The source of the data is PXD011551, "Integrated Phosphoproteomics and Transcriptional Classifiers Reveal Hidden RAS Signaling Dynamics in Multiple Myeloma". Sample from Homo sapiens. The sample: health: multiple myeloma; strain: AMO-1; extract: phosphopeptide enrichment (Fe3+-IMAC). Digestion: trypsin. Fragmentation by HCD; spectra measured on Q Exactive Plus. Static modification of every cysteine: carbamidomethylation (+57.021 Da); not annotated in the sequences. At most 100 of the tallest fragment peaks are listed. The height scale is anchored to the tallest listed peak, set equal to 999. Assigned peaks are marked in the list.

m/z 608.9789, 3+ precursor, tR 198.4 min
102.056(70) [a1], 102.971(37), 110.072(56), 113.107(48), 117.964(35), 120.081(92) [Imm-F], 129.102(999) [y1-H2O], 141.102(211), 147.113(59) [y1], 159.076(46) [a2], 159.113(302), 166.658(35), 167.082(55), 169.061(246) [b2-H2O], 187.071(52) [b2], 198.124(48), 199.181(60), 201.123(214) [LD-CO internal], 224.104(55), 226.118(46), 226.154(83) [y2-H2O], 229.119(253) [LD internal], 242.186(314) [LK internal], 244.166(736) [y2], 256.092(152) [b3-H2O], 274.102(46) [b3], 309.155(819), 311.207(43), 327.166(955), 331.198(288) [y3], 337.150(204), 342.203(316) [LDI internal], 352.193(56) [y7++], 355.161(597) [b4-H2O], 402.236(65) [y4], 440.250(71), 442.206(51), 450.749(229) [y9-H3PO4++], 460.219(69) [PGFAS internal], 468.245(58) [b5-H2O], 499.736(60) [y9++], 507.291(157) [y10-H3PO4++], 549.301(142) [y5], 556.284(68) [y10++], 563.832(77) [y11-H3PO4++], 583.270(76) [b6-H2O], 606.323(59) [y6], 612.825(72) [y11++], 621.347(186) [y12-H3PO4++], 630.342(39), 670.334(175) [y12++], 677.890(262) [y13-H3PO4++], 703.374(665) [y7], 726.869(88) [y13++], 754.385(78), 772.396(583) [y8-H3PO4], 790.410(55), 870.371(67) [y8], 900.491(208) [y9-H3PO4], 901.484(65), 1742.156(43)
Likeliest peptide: EGSVLDILKS[+79.9663]PGFASPK, very high, 99%
PTMs: phosphorylation on S10
Elemental formula: C79H130N19O28P
Precursor mass error: +4.3 ppm
Bond coverage: 15 of 16
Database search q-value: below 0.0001
Species: Homo sapiens
Measured neutral mass: 1823.915 Da
Residues whose order the peaks leave open: E1-G2